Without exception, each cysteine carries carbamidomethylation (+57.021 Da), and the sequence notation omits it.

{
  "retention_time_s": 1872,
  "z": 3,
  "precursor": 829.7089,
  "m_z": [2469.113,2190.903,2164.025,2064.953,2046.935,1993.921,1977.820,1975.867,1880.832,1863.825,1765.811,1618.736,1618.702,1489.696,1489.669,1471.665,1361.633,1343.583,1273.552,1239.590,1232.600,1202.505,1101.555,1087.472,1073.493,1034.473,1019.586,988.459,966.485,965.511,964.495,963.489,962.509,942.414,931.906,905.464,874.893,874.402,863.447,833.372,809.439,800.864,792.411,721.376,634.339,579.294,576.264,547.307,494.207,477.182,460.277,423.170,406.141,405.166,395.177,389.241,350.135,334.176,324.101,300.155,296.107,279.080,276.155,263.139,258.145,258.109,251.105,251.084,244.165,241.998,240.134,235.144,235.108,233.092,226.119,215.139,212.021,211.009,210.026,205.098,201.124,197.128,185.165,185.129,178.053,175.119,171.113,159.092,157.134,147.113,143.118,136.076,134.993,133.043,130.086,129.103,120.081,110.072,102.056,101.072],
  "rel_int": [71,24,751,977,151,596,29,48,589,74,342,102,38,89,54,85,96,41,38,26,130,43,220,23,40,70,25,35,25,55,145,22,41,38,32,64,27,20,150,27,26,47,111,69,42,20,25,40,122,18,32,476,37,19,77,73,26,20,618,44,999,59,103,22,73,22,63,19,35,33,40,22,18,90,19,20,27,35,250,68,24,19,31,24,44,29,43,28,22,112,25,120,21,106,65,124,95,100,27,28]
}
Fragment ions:
101.072	immonium Q
102.056	immonium E
110.072	immonium H
120.081	immonium F
129.103	y1-18
130.086	y1-17
133.043	a1
136.076	immonium Y
143.118	int. VA-28
147.113	y1
157.134	int. AL-28
171.113	int. VA
185.129	int. AL
235.144	int. YV-28
258.109	int. EQ
258.145	y2-18
263.139	int. YV
276.155	y2
296.107	a2
300.155	int. ALD
324.101	b2
334.176	int. YVA
389.241	y3
395.177	a3
423.170	b3
460.277	y4
494.207	b4
547.307	y5
634.339	y6
721.376	y7
792.411	y8
800.864	y15-18^2
863.447	y9
874.402	y16-18^2
874.893	y16-17^2
964.495	y10
988.459	y18-18^2
1101.555	y11
1232.600	y12
1361.633	y13
1489.696	y14
1618.736	y15
1765.811	y16
1880.832	y17
1993.921	y18
2046.935	y19-18
2064.953	y19
2164.025	y20
Plausible peptides:
1) CYVALDFEQEMHTAASSSALEK, near certain
Intensity explained: 79%
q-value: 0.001
Measured neutral mass: 2486.105 Da
Cleavage: one end was not made by the enzyme
Residues the ladder does not order: C1-Y2

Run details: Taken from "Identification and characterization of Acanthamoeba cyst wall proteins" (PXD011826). Organism: Acanthamoeba castellanii str. Neff. Recorded for this sample: strain: Neff; material: purified mature cyst walls. The digestion used trypsin.